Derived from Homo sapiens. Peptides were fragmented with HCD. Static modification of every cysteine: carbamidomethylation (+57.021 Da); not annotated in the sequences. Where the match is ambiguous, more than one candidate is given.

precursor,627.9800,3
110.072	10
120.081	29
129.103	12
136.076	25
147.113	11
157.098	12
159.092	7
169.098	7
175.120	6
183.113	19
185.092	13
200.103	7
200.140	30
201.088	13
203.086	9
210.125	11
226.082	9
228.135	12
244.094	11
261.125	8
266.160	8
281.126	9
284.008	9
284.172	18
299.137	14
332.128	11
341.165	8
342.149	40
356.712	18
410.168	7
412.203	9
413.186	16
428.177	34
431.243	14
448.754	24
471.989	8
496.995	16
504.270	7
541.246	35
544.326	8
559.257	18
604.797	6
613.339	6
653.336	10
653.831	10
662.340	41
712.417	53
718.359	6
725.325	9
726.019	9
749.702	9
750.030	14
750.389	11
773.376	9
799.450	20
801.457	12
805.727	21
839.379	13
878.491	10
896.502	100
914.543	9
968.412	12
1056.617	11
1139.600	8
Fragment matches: 147.113: y1 +K, 284.172: y2 +H, 431.243: y3 +F, 544.326: y4 +L, 712.417: y6 +PA, 356.712: y6(2+), 799.450: y7 +S, 896.502: y8 +P, 448.754: y8(2+), 662.340: y12(2+), 228.135: b2 +QV, 559.257: b5 +MAE, 129.103: y1-H2O, 266.160: y2-H2O, 878.491: y8-H2O, 504.270: y9-H2O(2+), 653.336: y12-H2O(2+), 653.831: y12-NH3(2+), 210.125: b2-H2O, 341.165: b3-H2O, 342.149: b3-NH3, 412.203: b4-H2O, 413.186: b4-NH3, 541.246: b5-H2O, 725.325: b7-H2O, 839.379: b8-H2O, 968.412: b9-H2O, 200.140: a2, 157.098: int. PS-CO, 169.098: int. PA, 185.092: int. PS, 201.088: int. AE, 203.086: int. MA, 226.082: int. NE-H2O, 244.094: int. NE, 281.126: int. PSN-H2O, 299.137: int. PSN, 332.128: int. MAE, 428.177: int. EPSN, 613.339: int. PSPALF, 110.072: H immonium, 120.081: F immonium
Possible peptides: {"QVMAEPSNEPSPALFHK": "secure, 99%"}
Modifications: none
Molecular formula: C83H128N22O26S
Calculated mass: 1880.9091 Da
Mass error: +4.8 ppm
Protein: Histone-lysine N-methyltransferase SMYD1 (SMYD1, Q8NB12)
Residues: 472-488
Species: Homo sapiens
Neutral mass: 1880.918 Da
Order not fixed by the main ion series: Q1-V2, M3-E5, P6-E9, P12-A13